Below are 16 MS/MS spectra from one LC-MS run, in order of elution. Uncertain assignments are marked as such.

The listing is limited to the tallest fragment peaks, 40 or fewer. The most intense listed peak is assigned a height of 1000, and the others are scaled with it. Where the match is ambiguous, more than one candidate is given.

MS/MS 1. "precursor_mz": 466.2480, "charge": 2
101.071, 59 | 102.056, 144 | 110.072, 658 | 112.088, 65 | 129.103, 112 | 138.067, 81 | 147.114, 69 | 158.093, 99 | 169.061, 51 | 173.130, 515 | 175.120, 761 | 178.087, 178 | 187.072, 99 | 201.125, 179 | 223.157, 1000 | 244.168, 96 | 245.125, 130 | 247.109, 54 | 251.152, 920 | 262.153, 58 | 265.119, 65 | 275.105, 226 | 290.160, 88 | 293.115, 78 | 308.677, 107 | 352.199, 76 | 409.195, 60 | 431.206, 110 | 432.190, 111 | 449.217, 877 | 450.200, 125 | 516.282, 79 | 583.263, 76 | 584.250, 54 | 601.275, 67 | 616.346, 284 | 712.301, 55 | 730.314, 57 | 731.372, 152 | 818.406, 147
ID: LSSQSNAPK
Est. probability: 0.85
Next best: none
Chemical formula: C38H66N12O15
Residues whose order the peaks leave open: S3-Q4, S5-A7
Annotated peaks: imm Q = 101.071; y1-H2O = 129.103; y1 = 147.114; a2 = 173.130; b2 = 201.125; y2 = 244.168; y5 = 516.282; y7 = 731.372; y8 = 818.406

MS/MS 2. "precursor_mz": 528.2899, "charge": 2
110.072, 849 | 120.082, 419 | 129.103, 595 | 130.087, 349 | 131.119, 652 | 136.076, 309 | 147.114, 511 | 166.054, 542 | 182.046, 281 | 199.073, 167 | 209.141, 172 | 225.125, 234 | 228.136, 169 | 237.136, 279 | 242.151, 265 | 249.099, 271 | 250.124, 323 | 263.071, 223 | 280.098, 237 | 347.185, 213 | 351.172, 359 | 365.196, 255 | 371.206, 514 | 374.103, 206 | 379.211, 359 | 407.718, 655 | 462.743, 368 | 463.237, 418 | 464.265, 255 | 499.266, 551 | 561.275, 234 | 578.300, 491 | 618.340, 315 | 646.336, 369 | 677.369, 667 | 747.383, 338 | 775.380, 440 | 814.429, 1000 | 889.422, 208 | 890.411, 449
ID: IQHVQVTCK
Est. probability: 0.99
Next best: none
Chemical formula: C45H78N14O13S
Residues whose order the peaks leave open: I1-Q2, Q5-V6
Annotated peaks: imm H = 110.072; y1-H2O = 129.103; y1-NH3 = 130.087; y1 = 147.114; int(HV-CO) = 209.141; b2-NH3 = 225.125; int(VQ) = 228.136; int(HV) = 237.136; b2 = 242.151; y2 = 250.124; y3 = 351.172; int(QHV) = 365.196; b3 = 379.211; y7 2+ = 407.718; y8-H2O 2+ = 462.743; y8-NH3 2+ = 463.237; int(HVQV) = 464.265; y5-NH3 = 561.275; y5 = 578.300; y6 = 677.369; y7 = 814.429

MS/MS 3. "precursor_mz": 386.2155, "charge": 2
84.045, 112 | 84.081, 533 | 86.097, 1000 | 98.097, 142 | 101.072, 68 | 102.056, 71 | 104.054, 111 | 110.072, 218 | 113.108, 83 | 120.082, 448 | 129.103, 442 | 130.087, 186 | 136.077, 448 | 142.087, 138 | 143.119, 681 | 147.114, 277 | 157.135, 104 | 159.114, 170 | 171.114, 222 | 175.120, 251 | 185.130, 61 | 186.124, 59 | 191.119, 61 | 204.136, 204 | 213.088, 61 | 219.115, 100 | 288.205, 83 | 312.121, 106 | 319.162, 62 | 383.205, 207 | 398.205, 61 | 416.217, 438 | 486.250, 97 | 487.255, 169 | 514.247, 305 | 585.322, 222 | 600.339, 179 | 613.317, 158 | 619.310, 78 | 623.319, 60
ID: ESAKAHK via the M+1 peak
Est. probability: 0.90
Next best: none
Chemical formula: C32H55N11O11
Residues whose order the peaks leave open: E1-K4
Annotated peaks: imm E-H2O = 84.045; imm K-NH3 = 84.081; a1 = 102.056; imm H = 110.072; y1-H2O = 129.103; y1-NH3 = 130.087; y1 = 147.114; b4-H2O = 398.205; b4 = 416.217; b5 = 487.255

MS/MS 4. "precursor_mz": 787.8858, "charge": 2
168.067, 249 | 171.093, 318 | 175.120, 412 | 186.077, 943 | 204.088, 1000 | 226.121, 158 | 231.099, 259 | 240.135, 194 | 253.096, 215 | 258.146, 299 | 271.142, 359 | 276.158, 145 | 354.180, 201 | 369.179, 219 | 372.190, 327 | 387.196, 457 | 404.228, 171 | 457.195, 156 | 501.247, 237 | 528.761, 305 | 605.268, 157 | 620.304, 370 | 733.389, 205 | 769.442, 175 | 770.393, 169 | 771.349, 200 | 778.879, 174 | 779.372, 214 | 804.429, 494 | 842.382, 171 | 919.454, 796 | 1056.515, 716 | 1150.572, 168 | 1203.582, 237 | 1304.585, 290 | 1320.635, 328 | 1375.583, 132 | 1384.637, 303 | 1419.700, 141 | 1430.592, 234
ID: K[Formyl]NTFHDAISETQR
Est. probability: 0.90
Next best: none
Chemical formula: C66H103N21O24
Residues whose order the peaks leave open: K1-N2, S9-E10, T11-Q12
Annotated peaks: y1 = 175.120; int(ET) = 231.099; int(HD) = 253.096; b2 = 271.142; b3-H2O = 354.180; b3 = 372.190; y3 = 404.228; b4-H2O = 501.247; y9 2+ = 528.761; y5 = 620.304; y6 = 733.389; b6 = 771.349; precursor-H2O 2+ = 778.879; precursor-NH3 2+ = 779.372; y7 = 804.429; b7 = 842.382; y8 = 919.454; y9 = 1056.515; y10 = 1203.582

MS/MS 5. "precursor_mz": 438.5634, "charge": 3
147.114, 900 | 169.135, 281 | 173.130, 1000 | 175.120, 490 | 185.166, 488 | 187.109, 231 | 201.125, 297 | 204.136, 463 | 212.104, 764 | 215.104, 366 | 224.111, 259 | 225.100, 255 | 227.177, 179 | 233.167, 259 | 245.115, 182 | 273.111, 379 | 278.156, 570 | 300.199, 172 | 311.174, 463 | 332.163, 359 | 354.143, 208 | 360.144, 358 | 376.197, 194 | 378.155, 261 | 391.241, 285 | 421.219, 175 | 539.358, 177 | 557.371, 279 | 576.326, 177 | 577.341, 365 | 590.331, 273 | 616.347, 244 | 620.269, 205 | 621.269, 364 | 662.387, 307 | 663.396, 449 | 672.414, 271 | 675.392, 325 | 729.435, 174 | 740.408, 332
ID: HH[Oxidation]SPVYSVIMK
Est. probability: 0.40
Next best: H[Oxidation]HSPVYSVIMK, probability 0.35
The site of the modification is ambiguous.
Annotated peaks (first sequence): y1 = 147.114; b2-H2O = 273.111; y2 = 278.156; b3-H2O = 360.144; b3 = 378.155; y3 = 391.241; y5 = 577.341; y6 = 740.408

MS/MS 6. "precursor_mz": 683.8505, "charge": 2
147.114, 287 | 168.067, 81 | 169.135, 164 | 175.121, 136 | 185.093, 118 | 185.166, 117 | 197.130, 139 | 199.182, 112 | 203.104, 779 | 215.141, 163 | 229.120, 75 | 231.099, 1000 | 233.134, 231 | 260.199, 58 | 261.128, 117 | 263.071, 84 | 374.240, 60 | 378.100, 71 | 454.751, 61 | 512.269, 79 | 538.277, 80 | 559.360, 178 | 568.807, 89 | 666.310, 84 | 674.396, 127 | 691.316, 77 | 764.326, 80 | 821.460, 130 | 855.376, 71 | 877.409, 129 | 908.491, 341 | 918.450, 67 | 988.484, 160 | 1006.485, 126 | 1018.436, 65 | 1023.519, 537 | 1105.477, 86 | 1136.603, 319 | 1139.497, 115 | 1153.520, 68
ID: TEIDSFDK[Carbamidomethyl]NLK
Est. probability: 0.75
Next best: none
Annotated peaks: y1 = 147.114; a2 = 203.104; int(ID) = 229.120; b2 = 231.099; y2 = 260.199; y3 = 374.240; y7 2+ = 454.751; y8 2+ = 512.269; y4 = 559.360; y9 2+ = 568.807; y5 = 674.396; y6 = 821.460; y7 = 908.491; y8-NH3 = 1006.485; y8 = 1023.519; y9 = 1136.603

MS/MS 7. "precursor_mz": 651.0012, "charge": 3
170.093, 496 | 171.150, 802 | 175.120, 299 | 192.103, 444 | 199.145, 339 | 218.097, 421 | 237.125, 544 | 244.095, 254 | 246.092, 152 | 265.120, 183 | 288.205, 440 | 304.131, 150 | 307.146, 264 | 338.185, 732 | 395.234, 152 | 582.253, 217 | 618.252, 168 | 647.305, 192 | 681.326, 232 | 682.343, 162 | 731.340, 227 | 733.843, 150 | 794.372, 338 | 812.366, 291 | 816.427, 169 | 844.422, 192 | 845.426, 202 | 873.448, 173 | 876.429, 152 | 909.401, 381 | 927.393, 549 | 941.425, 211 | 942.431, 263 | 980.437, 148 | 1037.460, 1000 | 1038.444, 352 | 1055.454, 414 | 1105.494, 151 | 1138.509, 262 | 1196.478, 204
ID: unknown

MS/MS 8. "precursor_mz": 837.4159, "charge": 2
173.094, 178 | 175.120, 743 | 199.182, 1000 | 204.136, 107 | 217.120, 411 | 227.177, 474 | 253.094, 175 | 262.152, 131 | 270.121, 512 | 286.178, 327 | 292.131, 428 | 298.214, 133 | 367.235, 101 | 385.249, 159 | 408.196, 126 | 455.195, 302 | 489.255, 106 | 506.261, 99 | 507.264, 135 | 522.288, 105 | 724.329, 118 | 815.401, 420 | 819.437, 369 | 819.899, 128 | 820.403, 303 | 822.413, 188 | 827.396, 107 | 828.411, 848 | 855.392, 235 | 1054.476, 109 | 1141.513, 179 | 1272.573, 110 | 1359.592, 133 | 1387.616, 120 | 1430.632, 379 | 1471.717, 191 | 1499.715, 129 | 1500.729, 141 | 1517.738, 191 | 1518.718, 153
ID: LIASMSTEQLSQTSR, carrying a sodium ion in place of a proton (+21.982 Da) at an undetermined site
Est. probability: 0.40
Next best: none
Annotated peaks: y1 = 175.120; a2 = 199.182; b2 = 227.177; y2 = 262.152; b3 = 298.214; b4-H2O = 367.235; b4 = 385.249; y13 2+ = 724.329; y7 = 819.437; a8 = 827.396; precursor-H2O 2+ = 828.411; b8 = 855.392; y9-NH3 = 1054.476; y10-NH3 = 1141.513; y11-NH3 = 1272.573; y12-NH3 = 1359.592; y13-NH3 = 1430.632; a14 = 1471.717; b14 = 1499.715; b14 isotope = 1500.729

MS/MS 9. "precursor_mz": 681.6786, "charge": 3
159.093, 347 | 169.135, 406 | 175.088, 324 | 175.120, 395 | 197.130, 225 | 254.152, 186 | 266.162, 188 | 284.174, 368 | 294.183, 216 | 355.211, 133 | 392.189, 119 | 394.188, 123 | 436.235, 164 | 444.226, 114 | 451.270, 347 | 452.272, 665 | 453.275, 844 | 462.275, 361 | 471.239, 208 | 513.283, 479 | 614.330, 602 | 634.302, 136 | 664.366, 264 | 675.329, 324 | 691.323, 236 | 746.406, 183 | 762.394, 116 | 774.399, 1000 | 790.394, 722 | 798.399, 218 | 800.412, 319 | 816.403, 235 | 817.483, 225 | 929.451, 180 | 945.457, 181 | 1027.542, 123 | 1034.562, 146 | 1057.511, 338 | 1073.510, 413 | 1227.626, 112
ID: unidentified

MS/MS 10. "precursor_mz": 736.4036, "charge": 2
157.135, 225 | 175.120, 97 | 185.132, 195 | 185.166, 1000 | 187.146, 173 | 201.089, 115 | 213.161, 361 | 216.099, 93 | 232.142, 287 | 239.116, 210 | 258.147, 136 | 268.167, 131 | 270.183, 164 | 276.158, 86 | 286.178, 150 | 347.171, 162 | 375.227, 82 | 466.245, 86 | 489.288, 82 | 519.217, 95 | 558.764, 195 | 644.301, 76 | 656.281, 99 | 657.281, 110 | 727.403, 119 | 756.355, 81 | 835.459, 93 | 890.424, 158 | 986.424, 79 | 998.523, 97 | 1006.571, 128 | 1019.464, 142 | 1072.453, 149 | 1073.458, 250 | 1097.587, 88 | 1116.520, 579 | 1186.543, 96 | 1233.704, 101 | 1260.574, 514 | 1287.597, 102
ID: HTGGLPLSAYVVEK via the M+1 peak
Est. probability: 0.50
Next best: none
Annotated peaks: b2 = 239.116; y2-H2O = 258.147; y2 = 276.158; y3 = 375.227; b5 = 466.245

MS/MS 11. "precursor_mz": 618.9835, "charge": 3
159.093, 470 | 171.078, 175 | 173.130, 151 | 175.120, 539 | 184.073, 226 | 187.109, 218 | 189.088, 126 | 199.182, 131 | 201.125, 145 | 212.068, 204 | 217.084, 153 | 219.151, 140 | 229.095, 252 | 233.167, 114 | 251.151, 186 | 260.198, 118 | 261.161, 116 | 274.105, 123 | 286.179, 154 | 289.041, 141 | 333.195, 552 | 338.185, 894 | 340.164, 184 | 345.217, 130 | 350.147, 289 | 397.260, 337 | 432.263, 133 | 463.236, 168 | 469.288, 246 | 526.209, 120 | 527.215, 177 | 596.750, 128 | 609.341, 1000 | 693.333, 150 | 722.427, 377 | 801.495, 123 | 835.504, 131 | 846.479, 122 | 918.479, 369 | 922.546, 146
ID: NNTSEGLDTSILPDHLK via the M+1 peak
Est. probability: 0.90
Next best: none
Chemical formula: C78H128N22O30
Residues whose order the peaks leave open: T3-T9, P13-D14, L16-K17
Annotated peaks: b2-NH3 = 212.068; b2 = 229.095; y2 = 260.198; int(SEG) = 274.105; int(PDH) = 350.147; y3 = 397.260; int(LPDH) = 463.236; y5 = 609.341; y6 = 722.427; y7 = 835.504; y8 = 922.546

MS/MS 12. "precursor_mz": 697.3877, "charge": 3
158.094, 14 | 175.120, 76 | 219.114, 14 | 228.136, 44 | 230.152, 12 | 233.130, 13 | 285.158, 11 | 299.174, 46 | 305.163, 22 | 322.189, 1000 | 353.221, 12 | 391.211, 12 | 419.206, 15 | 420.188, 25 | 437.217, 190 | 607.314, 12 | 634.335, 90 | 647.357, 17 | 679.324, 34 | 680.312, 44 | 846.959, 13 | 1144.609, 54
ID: INAVFATTKPEIHSLSFSK
Est. probability: 0.60
Next best: none
Annotated peaks: b2 = 228.136; b3 = 299.174; y15 2+ = 846.959; y10 = 1144.609

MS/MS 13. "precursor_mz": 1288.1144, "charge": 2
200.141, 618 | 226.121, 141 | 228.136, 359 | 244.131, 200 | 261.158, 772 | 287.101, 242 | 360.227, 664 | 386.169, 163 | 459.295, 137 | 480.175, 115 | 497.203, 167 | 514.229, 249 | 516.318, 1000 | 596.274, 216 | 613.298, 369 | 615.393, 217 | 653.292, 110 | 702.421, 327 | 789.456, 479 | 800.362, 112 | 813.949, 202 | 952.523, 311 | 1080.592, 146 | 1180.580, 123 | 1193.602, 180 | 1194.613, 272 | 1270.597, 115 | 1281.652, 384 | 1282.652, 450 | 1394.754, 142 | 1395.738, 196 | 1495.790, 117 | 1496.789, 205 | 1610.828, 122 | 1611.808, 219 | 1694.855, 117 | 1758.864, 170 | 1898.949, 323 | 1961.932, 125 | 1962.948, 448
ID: NIDGNVGFM[Oxidation]DTLSNQYSSVGVVNK via the M+1 peak
Est. probability: 0.55
Next best: NIDGNVGFM[Oxidation]DTLSN[Deamidated]QYSSVGVVNK, probability 0.10
The extra dalton could be deamidation or an isotope peak.
Annotated peaks (first sequence): a2 = 200.141; b2 = 228.136; y2-NH3 = 244.131; y2 = 261.158; int(DGN) = 287.101; y3 = 360.227; int(DGNV) = 386.169; y4 = 459.295; b5-NH3 = 497.203; b5 = 514.229; y5 = 516.318; b6-NH3 = 596.274; b6 = 613.298; y6 = 615.393; b7-NH3 = 653.292; y7 = 702.421; y8 = 789.456; b8-NH3 = 800.362; y9 = 952.523; y10 = 1080.592; y11 = 1194.613; y12 = 1281.652; y12 isotope = 1282.652; y13 = 1394.754; y14 = 1495.790; y14 isotope = 1496.789; y15 = 1610.828; y18 = 1961.932; y18 isotope = 1962.948

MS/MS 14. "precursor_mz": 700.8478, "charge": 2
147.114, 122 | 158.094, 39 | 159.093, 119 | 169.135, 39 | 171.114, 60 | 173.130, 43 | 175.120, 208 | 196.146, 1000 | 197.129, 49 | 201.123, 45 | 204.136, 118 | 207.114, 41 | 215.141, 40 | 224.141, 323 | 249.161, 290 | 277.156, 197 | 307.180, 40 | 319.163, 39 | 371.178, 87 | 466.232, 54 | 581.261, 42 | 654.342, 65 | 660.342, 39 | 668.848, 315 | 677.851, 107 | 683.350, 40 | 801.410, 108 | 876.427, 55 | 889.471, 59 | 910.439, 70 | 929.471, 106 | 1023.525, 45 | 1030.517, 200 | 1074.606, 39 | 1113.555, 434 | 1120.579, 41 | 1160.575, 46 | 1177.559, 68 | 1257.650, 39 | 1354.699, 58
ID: no confident match

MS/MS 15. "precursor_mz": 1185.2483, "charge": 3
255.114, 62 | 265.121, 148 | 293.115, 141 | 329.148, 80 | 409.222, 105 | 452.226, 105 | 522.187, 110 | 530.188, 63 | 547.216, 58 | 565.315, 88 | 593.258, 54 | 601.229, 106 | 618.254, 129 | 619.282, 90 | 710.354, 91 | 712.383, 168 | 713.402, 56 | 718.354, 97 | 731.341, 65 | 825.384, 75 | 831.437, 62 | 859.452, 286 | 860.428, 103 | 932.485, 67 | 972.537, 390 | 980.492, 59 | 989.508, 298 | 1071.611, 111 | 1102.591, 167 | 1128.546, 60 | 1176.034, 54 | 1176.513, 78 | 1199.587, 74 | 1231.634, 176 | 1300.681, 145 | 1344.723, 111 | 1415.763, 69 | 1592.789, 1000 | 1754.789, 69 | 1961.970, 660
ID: YENDVLFFIYNREFNDALELDTIVNASGDR via the M+1 peak
Est. probability: 0.55
Next best: none
Annotated peaks: a2 = 265.121; b2 = 293.115; b4 = 522.187; y6 = 619.282; y7 = 718.354; y8 = 831.437; y9 = 932.485

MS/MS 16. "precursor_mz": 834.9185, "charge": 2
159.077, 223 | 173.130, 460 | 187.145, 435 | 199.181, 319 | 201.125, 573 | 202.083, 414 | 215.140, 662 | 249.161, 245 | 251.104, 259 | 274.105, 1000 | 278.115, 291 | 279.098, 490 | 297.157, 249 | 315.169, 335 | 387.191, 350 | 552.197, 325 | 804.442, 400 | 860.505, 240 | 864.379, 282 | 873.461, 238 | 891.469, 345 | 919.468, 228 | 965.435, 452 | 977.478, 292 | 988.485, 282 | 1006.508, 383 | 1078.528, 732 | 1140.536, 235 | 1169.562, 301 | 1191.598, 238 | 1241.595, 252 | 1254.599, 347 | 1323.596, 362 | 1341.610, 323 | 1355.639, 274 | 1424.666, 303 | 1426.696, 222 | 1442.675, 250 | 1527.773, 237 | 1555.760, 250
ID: LYNSILTGDYD[Dehydrated]SAVR
Est. probability: 0.35
Next best: LYNSILTGD[Dehydrated]YDSAVR, probability 0.30; LYNSILTGDYDS[Dehydrated]AVR, probability 0.20
The site of the modification is ambiguous.
Annotated peaks (first sequence): a2 = 249.161; y8 = 864.379; y9 = 965.435; b9 = 977.478; y10 = 1078.528; b10 = 1140.536; y11 = 1191.598; y14 = 1555.760

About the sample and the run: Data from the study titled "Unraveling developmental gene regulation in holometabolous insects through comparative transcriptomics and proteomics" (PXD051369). Origin (species): Bombyx mori. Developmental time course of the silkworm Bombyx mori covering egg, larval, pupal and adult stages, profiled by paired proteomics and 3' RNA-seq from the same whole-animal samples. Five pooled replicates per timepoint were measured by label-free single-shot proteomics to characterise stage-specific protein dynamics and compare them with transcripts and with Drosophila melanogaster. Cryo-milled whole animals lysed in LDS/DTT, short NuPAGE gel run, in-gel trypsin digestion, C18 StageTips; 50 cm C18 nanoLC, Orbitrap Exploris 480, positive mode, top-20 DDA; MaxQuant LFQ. Conditions of this sample: material: whole animal; time: egg, freshly laid (white); stage: egg. The protease here was trypsin. Fragmentation: HCD; instrument: Orbitrap Exploris 480.